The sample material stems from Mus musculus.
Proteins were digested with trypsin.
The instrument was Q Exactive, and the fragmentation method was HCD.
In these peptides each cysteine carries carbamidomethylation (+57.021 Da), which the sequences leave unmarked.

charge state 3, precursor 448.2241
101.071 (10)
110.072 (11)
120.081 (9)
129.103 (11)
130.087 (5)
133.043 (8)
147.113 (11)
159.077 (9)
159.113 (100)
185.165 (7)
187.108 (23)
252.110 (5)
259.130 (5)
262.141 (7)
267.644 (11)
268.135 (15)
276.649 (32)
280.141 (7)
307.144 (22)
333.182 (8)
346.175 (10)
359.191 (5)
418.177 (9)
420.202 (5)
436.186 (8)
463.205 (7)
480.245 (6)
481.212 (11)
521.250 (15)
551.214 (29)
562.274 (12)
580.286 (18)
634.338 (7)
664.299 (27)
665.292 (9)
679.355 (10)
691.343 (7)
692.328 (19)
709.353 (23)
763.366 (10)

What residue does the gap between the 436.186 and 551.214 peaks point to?
Difference 115.028, in line with aspartate (D) (residue mass 115.027).

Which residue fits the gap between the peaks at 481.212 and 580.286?
The residue matching the gap of 99.074 is valine (V), residue mass 99.068.

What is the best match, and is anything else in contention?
{"AAHNSVVIDECK": "99%"}

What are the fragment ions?
110.072	imm(H)
129.103	y1-H2O
130.087	y1-NH3
133.043	imm(C(cam))
147.113	y1
280.141	b3
307.144	y2
418.177	y3-H2O
436.186	y3
463.205	b5-H2O
481.212	b5
551.214	y4
562.274	b6-H2O
580.286	b6
664.299	y5
679.355	b7
763.366	y6

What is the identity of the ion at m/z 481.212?
Ion b5 is the peak at m/z 481.212: the first 5 residues (AAHNS), charge 1+.

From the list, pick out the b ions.
b3, b5, b6 and b7.

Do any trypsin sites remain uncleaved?
No.